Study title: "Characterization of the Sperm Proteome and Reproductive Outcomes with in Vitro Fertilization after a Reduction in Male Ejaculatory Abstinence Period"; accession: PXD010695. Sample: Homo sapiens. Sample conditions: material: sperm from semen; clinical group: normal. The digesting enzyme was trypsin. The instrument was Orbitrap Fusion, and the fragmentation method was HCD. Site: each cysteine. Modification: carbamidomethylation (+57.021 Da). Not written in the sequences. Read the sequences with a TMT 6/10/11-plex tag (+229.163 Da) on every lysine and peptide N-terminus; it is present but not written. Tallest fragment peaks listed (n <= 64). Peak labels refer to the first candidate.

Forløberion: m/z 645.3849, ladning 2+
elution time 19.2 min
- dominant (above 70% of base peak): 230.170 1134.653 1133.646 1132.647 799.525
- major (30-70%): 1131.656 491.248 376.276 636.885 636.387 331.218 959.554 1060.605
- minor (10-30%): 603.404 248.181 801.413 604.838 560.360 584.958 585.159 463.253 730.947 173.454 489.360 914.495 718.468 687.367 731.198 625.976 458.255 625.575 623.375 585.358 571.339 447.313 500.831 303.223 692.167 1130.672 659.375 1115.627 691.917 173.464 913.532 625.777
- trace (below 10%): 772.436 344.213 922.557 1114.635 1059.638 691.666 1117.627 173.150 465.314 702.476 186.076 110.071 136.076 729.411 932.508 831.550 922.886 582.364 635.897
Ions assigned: 230.17 (cleaved tag), 303.22 (a1), 331.22 (b1), 376.28 (y1), 463.25 (a2), 489.36 (y2), 491.25 (b2), 603.40 (y3), 636.39 (prec-H2O^2), 636.89 (prec-H2O^2+i), 659.38 (a4), 687.37 (b4), 702.48 (y4), 799.53 (y5), 801.41 (b5), 914.50 (b6), 959.55 (y6)
Rank 1: TCPVNLK
How sure: 99%
Other candidates: nothing close
Precursor mass error: -2.0 ppm | Share of listed intensity explained: 40% | Backbone bonds with an ion: 6 of 6 | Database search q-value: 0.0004 | From protein: Adenylate kinase 9 (AK9, Q5TCS8) | Taxon: Homo sapiens | Neutral mass: 1288.755 Da